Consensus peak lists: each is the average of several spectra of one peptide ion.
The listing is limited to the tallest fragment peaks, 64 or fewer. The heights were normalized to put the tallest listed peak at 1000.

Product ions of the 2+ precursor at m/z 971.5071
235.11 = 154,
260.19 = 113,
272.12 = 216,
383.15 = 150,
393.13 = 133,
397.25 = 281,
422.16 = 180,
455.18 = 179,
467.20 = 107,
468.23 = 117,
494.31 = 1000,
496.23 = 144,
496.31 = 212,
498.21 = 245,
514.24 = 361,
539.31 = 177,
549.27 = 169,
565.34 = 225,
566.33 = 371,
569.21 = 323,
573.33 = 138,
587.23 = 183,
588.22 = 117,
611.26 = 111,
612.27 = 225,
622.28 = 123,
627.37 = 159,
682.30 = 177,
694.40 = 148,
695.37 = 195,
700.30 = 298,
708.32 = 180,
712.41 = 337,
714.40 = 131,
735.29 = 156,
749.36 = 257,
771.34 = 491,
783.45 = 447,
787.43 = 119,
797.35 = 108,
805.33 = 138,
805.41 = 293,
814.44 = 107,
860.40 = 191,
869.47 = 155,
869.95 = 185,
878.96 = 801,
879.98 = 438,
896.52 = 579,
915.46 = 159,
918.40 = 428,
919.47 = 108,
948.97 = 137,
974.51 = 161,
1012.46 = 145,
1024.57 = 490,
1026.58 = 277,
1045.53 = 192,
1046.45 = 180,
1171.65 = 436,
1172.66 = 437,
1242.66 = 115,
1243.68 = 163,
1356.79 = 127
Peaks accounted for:
260.19,y2
397.25,y3
494.31,y4
565.34,y5
712.41,y6
783.45,y7
896.52,y8
1024.57,y9
1171.65,y10
1242.66,y11
587.23,b6
700.30,b7
771.34,b8
918.40,b9
1046.45,b10
695.37,y6-NH3
869.47,y16-H2O^2
869.95,y16-NH3^2
569.21,b6-H2O
682.30,b7-H2O
235.11,internal PH
272.12,internal PSS
514.24,internal PSSEL
588.22,b6 M+1
1172.66,y10 M+1
1243.68,y11 M+1
Top candidate: DAPSSELAFQLAFAPHLK (0.99)
Mods: none
Chemical formula: C90H136N22O26
Calculated monoisotopic mass: 1940.9996 Da
Matched intensity: 53%
Stretches of unproven order: D1-E6, L17-K18

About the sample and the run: The material is from Zea mays. Fragmentation was done with CID.